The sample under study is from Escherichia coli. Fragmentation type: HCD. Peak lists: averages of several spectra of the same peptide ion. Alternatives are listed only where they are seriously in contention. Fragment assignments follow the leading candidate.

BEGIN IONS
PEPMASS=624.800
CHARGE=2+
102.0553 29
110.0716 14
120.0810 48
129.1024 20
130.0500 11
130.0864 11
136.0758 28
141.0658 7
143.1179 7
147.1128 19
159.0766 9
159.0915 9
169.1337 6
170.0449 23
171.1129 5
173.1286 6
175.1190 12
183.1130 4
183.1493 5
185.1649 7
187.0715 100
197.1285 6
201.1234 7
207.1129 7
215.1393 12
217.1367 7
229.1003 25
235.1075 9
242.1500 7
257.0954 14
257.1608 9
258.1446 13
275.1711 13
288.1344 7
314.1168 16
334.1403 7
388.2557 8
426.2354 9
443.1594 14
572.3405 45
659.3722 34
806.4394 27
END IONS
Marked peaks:
  147.1128 y1
  275.1711 y2
  388.2557 y3
  572.3405 y5
  659.3722 y6
  806.4394 y7
  257.0954 b2
  314.1168 b3
  443.1594 b4
  129.1024 y1-H2O
  130.0864 y1-NH3
  257.1608 y2-H2O
  258.1446 y2-NH3
  229.1003 a2
  143.1179 LG-CO internal
  159.0766 GE-CO internal
  171.1129 LG internal
  173.1286 SL-CO internal
  183.1130 SL-H2O internal
  187.0715 GE internal
  201.1234 SL internal
  207.1129 FS-CO internal
  235.1075 FS internal
  242.1500 LQ internal
  334.1403 GEF internal
  426.2354 PSLQ internal
  102.0553 immonium E
  120.0810 immonium F
Hits:
1. C(pyrocam)LGEFSPSLQK [99%]
Modified residues: cyclised carbamidomethylation on C1
Share of listed intensity explained: 77%
Stretches of unproven order: C1-L2, P7-S8